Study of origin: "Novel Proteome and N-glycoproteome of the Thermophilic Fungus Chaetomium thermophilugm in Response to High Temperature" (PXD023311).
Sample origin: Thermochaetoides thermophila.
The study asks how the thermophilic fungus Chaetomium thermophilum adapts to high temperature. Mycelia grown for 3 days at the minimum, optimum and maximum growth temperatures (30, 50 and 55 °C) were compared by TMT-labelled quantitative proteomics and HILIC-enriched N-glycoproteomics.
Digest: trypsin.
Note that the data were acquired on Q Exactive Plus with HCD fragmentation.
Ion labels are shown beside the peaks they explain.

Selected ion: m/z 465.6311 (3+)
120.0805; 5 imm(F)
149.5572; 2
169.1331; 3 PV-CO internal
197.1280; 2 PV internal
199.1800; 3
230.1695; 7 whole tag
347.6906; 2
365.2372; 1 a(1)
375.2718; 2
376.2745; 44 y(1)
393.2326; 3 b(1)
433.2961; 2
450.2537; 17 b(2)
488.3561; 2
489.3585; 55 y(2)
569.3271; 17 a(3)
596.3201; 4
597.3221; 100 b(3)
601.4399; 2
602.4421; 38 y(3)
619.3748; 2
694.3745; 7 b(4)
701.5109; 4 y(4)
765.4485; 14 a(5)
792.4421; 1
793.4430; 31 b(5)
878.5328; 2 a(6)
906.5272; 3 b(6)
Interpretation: [+229.1629]-YGFPVIIK[+229.1629]
ID confidence: firm, 99%
Modifications: a TMT 6/10/11-plex tag on the N-terminus and a TMT 6/10/11-plex tag on K8; Molecular formula: C64[13C]8H113N11[15N]2O14; Theoretical neutral mass: 1393.8739 Da; Precursor mass error: -1.7 ppm; Bonds covered: 7 of 7